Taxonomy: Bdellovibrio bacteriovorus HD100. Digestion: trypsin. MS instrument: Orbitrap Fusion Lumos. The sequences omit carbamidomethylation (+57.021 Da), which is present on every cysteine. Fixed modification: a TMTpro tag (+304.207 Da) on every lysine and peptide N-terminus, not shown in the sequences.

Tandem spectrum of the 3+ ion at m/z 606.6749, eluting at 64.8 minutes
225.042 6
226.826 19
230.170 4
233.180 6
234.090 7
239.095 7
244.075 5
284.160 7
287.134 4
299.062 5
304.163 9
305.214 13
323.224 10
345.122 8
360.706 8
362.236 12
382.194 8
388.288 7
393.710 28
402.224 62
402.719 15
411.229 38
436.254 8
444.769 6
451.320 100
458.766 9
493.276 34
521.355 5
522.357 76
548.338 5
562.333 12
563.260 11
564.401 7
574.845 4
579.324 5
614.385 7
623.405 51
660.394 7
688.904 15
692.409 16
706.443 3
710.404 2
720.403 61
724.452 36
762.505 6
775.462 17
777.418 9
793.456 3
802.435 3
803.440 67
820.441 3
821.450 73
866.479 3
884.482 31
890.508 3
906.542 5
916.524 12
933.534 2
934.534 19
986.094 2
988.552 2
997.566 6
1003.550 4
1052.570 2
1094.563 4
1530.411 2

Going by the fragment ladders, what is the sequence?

The 3+ precursor ion, m/z 606.6749, has neutral mass 1817.003 Da.

Starting from water plus a proton (19.018), the y series reads from the C-terminus:
y1 451.320: +432.302 = K(+304.21)
y2 522.357: +71.037 = A
y3 623.405: +101.048 = T
y4 724.452: +101.047 = T
y5 884.482: +160.030 = C(+57.02)
y6 997.566: +113.084 = L/I
From the last y ion to the whole peptide (MH+): 820.44 = residues left unassigned

b-ion ladder, read starting at the N-terminus, from a single proton (1.007):
b1 362.236: +361.229 = G with the terminal +304.21
b2 493.276: +131.040 = M
b4 720.403: +227.127 = a gap, perhaps A + R, or L/I + N, or Q + V
b5 821.450: +101.047 = T
b6 934.534: +113.084 = L/I
b7 1094.563: +160.029 = C(+57.02)

From these steps alone: GM<227.127>TLCTTAK. Leu and Ile weigh the same, so both are written L.

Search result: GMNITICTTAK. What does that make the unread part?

- NI: calculated 227.127, observed 227.127
Calculated mass 1817.004 Da; observed 1817.003 Da.

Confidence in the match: 0.99
Matched peaks:
- 451.32: y1
- 522.36: y2
- 623.41: y3
- 724.45: y4
- 884.48: y5
- 997.57: y6
- 362.24: b1
- 493.28: b2
- 720.40: b4
- 821.45: b5
- 934.53: b6
- 1094.56: b7
- 706.44: y4-H2O
- 866.48: y5-H2O
- 803.44: b5-H2O
- 916.52: b6-H2O
- 579.32: a3
- 692.41: a4
- 793.46: a5
- 906.54: a6
- 305.21: cleaved tag